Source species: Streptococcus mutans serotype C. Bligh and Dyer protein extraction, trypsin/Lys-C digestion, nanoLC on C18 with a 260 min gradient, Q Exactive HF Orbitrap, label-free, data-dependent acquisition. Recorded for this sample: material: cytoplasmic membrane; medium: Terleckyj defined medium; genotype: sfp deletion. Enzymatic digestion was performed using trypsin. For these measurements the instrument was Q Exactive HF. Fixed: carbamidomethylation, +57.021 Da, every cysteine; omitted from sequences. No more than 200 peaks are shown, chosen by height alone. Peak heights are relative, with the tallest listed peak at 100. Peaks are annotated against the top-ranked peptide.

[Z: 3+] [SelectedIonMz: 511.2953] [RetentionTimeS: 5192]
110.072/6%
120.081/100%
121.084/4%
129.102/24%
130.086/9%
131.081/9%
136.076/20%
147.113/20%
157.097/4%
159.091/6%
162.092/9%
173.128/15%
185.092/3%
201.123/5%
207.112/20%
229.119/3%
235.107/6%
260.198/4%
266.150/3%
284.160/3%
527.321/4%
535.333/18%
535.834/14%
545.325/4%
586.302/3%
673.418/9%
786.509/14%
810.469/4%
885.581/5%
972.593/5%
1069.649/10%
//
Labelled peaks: y1 = 147.113; y2 = 260.198; y5 = 545.325; y6 = 673.418; y7 = 786.509; y8 = 885.581; y9 = 972.593; y10 = 1069.649; y10(2+) = 535.333; b2 = 235.107; y1-H2O = 129.102; y1-NH3 = 130.086; y5-H2O = 527.321; a2 = 207.112; PS-CO internal = 157.097; SL-CO internal = 173.128; PS internal = 185.092; SL internal = 201.123; LD internal = 229.119; PSV-H2O internal = 266.150; PSV internal = 284.160; F immonium = 120.081; F immonium+i = 121.084; y10(2+)+i = 535.834
Top hit: FSLDPSVIKADVLK
Est. probability: 99%
Could also be: nothing close
Modifications: none
Chemical formula: C71H118N16O21
Calculated monoisotopic mass: 1530.8657 Da
Mass error: -1.1 ppm
Bond coverage: 9 of 13
Protein's organism: Streptococcus mutans
Order taken from the database: F1-S2, L3-D4, A10-V12